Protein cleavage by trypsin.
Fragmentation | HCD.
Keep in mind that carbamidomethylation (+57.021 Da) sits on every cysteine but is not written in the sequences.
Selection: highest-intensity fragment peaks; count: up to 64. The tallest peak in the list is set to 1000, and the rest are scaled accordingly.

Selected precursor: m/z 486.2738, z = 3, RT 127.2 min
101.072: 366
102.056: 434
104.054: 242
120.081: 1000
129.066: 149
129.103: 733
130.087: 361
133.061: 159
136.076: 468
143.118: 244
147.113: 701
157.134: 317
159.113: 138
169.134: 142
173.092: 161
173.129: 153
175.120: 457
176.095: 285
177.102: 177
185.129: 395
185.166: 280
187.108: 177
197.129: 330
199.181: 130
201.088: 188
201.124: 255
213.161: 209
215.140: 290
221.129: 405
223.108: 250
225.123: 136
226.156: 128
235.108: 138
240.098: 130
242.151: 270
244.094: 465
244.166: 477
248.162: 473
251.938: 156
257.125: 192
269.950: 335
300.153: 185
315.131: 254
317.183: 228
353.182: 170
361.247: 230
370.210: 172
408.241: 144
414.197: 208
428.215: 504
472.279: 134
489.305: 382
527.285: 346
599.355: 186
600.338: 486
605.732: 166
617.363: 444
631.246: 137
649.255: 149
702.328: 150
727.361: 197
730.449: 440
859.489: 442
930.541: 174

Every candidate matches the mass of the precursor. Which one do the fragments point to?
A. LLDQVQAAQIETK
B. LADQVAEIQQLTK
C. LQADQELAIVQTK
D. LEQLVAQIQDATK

Answer: B
Matching b and y ions: 2 for A, 12 for B, 4 for C and 2 for D.

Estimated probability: 99%
Fragment annotation: imm Q at 101.072, imm E at 102.056, y1-H2O+ at 129.103, y1-NH3+ at 130.087, y1+ at 147.113, a2+ at 157.134, b2+ at 185.129, y2+ at 248.162, b3+ at 300.153, internal-ADQ at 315.131, y3+ at 361.247, internal-IQQ at 370.210, internal-ADQV at 414.197, b4+ at 428.215, y4-NH3+ at 472.279, y4+ at 489.305, b5+ at 527.285, y5-H2O+ at 599.355, y5-NH3+ at 600.338, y5+ at 617.363, b7+ at 727.361, y6+ at 730.449, y7+ at 859.489